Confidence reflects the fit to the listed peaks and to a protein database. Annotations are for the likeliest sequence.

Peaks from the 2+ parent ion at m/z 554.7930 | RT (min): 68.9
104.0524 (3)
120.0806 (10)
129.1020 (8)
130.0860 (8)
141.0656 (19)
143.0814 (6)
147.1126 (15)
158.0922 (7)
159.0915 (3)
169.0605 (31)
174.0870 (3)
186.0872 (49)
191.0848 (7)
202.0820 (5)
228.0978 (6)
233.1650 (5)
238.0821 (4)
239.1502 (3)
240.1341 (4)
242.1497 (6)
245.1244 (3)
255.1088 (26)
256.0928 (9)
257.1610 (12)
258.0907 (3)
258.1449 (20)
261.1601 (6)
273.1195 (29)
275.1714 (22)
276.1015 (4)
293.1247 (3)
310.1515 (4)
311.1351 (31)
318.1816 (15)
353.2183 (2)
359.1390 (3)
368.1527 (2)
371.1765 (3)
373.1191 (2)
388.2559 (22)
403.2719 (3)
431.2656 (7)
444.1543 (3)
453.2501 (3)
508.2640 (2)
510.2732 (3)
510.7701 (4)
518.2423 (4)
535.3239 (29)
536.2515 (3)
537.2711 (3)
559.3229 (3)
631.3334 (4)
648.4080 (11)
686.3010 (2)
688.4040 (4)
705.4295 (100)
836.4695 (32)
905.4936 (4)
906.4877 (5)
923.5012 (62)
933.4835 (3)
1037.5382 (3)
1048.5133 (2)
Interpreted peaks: 147.1126 (y1) | 275.1714 (y2) | 388.2559 (y3) | 535.3239 (y4) | 648.4080 (y5) | 705.4295 (y6) | 353.2183 (y6++) | 836.4695 (y7) | 923.5012 (y8) | 1037.5382 (y9) | 186.0872 (b2) | 273.1195 (b3) | 129.1020 (y1-H2O) | 130.0860 (y1-NH3) | 257.1610 (y2-H2O) | 258.1449 (y2-NH3) | 688.4040 (y6-NH3) | 905.4936 (y8-H2O) | 453.2501 (y8-H2O++) | 510.2732 (y9-H2O++) | 169.0605 (b2-NH3) | 255.1088 (b3-H2O) | 256.0928 (b3-NH3) | 444.1543 (b5-NH3) | 158.0922 (a2) | 245.1244 (a3) | 174.0870 (internal-NS-CO) | 202.0820 (internal-NS) | 233.1650 (internal-LF-CO) | 242.1497 (internal-LQ) | 258.0907 (internal-SMG-H2O) | 261.1601 (internal-LF) | 276.1015 (internal-SMG) | 318.1816 (internal-GLF) | 431.2656 (internal-GLFL) | 104.0524 (Imm-M) | 120.0806 (Imm-F) | 510.7701 (y9-H2O++ 13C)
Top hit: ANSMGLFLQK, 0.99
Mods: none
Bonds covered: 9 of 9
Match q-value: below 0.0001
Protein match: Squalene synthase (FDFT1, P37268)
Neutral mass: 1107.571 Da

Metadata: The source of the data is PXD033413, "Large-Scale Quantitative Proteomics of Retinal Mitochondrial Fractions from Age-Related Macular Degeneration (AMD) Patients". The analysed material came from Homo sapiens. enzyme=trypsin. The peptides were measured on Orbitrap Fusion Lumos.